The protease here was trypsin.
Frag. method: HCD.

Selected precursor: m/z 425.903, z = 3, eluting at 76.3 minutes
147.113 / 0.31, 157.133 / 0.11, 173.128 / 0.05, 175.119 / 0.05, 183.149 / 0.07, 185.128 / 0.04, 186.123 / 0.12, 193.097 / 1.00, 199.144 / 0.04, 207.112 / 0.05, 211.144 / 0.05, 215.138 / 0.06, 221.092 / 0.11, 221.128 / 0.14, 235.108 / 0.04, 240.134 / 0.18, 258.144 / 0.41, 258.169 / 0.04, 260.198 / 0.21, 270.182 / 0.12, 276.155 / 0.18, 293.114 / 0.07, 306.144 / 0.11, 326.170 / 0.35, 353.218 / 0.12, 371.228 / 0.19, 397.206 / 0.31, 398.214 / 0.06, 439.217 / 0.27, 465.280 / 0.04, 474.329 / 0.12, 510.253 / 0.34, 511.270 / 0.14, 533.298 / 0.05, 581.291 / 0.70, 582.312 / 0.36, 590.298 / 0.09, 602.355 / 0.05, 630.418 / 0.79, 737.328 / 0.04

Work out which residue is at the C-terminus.
Lysine, K.

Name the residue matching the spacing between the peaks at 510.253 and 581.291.
gap=71.038; residue=alanine (A); residue mass=71.037

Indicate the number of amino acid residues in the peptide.
Peptide length = 12 residues.

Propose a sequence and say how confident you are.
#1 GKPLDAIAAYEK (confidence 99%)

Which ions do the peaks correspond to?
147.113 y1, 186.123 b2, 258.144 y2-H2O, 276.155 y2, 306.144 int AAY, 326.170 int PLD, 397.206 int PLDA, 439.217 y3, 510.253 y4, 581.291 y5

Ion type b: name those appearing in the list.
b2.

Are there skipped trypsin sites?
None present.

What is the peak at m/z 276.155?
The ion observed at m/z 276.155 is y2. It represents the last 2 residues (EK), charge 1+.

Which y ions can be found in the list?
y1, y2, y3, y4 and y5.